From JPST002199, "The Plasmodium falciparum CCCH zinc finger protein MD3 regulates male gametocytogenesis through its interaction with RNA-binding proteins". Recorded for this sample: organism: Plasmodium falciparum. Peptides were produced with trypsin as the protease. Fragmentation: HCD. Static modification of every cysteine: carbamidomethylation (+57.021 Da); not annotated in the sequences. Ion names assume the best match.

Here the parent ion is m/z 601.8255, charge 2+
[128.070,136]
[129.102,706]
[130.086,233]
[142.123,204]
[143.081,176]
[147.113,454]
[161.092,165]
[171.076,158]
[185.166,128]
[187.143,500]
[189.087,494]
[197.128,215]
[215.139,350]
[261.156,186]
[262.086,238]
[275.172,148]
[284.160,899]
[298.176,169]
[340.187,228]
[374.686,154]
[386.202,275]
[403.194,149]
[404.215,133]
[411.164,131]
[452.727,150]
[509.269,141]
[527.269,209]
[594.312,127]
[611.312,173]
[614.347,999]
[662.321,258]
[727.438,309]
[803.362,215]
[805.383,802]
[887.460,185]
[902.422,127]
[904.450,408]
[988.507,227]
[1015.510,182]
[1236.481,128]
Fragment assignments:
- 147.113: y1 +K
- 275.172: y2 +Q
- 404.215: y3 +E
- 614.347: y5 +PI
- 727.438: y6 +L
- 887.460: y7 +C
- 988.507: y8 +T
- 215.139: b2 +LT
- 129.102: y1-H2O
- 130.086: y1-NH3
- 386.202: y3-H2O
- 197.128: b2-H2O
- 298.176: b3-H2O
- 187.143: a2
- 340.187: int(PIE)
Likeliest peptide: LTTCLPIEQK
Certainty: 99%
Formula: C52H91N13O17S; Monoisotopic mass: 1201.6377 Da; Explained intensity: 46%; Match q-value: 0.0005; Measured neutral mass: 1201.636 Da; Residues the ladder does not order: L1-T2, P6-I7